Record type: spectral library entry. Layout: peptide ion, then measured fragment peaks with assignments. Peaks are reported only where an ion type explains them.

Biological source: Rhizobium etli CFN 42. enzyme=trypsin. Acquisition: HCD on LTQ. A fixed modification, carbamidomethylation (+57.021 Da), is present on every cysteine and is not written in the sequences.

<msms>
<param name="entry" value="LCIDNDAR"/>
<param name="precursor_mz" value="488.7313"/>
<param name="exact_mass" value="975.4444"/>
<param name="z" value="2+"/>
<mz>133.0437 158.0933 175.1198 246.1281 246.1572 274.1233 361.1841 423.1863 432.1902 458.1988 475.2282 573.2327 590.2554 686.3132 703.3397 846.3436 863.3708</mz>
<rel>4 3 16 31 50 43 5 3 7 3 21 3 52 4 100 4 35</rel>
<ion>"imm C(cam)" "y1-NH3" "y1" "a2" "y2" "b2" "y3" "y7-H2O^2" "y7^2" "y4-NH3" "y4" "y5-NH3" "y5" "y6-NH3" "y6" "y7-NH3" "y7"</ion>
</msms>
Probability correct: 0.99

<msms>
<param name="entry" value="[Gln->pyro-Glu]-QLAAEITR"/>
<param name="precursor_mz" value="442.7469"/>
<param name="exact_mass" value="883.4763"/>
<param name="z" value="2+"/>
<mz>115.0873 143.0823 158.0933 173.0928 175.1198 197.1295 201.0879 225.1246 259.1416 268.1666 272.1245 276.1678 296.1617 367.1984 389.2523 500.2855 518.2955 571.3232 589.3323 660.3725</mz>
<rel>14 13 10 6 56 30 21 10 7 25 10 37 37 13 73 11 100 9 60 20</rel>
<ion>"internal AA-CO" "internal AA" "y1-NH3" "internal AE-CO" "y1" "a2" "internal AE" "b2" "y2-NH3" "a3" "internal AAE" "y2" "b3" "b4" "y3" "y4-H2O" "y4" "y5-H2O" "y5" "y6"</ion>
</msms>
Probability correct: 0.99

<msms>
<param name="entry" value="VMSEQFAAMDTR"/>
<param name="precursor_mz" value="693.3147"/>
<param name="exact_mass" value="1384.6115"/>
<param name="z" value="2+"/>
<mz>120.0814 175.1198 203.1221 231.1159 276.1678 522.2360 593.2740 664.3110 811.3804 939.4386 1068.4882 1155.5140</mz>
<rel>34 48 77 38 61 18 33 60 67 39 21 100</rel>
<ion>"imm F" "y1" "a2" "b2" "y2" "y4" "y5" "y6" "y7" "y8" "y9" "y10"</ion>
</msms>
Probability correct: 0.99

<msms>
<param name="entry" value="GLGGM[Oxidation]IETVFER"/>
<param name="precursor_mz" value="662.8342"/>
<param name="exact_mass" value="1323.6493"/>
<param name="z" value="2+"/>
<mz>120.0816 143.1188 175.1199 262.0873 451.2320 651.3479 780.3928 893.4766 1021.5006 1090.5586 1154.5577</mz>
<rel>42 59 85 27 33 61 100 91 31 36 41</rel>
<ion>"imm F" "a2" "y1" "internal GGM[Oxidation]" "y3" "y5" "y6" "y7" "b10" "y10-CH4SO" "y10"</ion>
</msms>
Probability correct: 0.99